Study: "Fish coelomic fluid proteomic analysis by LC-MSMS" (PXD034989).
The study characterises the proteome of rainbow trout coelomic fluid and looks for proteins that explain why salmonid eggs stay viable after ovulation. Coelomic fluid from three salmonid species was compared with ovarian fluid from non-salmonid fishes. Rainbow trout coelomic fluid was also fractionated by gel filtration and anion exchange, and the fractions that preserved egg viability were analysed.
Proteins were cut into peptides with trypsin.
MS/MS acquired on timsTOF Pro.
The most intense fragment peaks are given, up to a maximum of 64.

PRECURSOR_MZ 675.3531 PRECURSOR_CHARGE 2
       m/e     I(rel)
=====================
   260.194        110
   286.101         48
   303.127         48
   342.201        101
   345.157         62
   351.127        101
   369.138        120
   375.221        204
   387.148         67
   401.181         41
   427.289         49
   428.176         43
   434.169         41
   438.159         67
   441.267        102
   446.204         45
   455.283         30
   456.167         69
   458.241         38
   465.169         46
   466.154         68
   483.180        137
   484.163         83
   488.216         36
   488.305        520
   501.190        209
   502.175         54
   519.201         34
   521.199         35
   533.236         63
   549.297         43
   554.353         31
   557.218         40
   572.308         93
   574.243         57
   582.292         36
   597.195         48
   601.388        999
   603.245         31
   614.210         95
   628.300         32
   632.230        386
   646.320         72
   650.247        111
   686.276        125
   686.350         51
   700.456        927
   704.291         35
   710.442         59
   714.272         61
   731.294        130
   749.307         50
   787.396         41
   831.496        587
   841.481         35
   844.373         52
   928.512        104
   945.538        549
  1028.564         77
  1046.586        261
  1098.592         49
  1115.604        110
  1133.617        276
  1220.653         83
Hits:
- ESSTNMVILDIK, 0.99
Formula: C57H100N14O21S
Precursor mass error: +0.6 ppm
Intensity explained: 75%
Cleavages seen: 10 of 11
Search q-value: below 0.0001
Measured neutral mass: 1348.692 Da
Fragment assignments: y2+ +IK at 260.194, y3+ +D at 375.221, y4+ +L at 488.305, y5+ +I at 601.388, y6+ +V at 700.456, y7+ +M at 831.496, y8+ +N at 945.538, y9+ +T at 1046.586, y10+ +S at 1133.617, y11+ +S at 1220.653, b5+ at 519.201, b6+ +M at 650.247, b7+ +V at 749.307, y8-NH3+ at 928.512, y10-H2O+ at 1115.604, b3-H2O+ at 286.101, b4-H2O+ at 387.148, b5-H2O+ at 501.190, b5-NH3+ at 502.175, b6-H2O+ at 632.230, b7-H2O+ at 731.294, STN internal at 303.127, ILD internal at 342.201, NMV internal at 345.157, STNM internal at 434.169, VILD internal at 441.267, TNMV internal at 446.204, ILDI internal at 455.283, NMVI internal at 458.241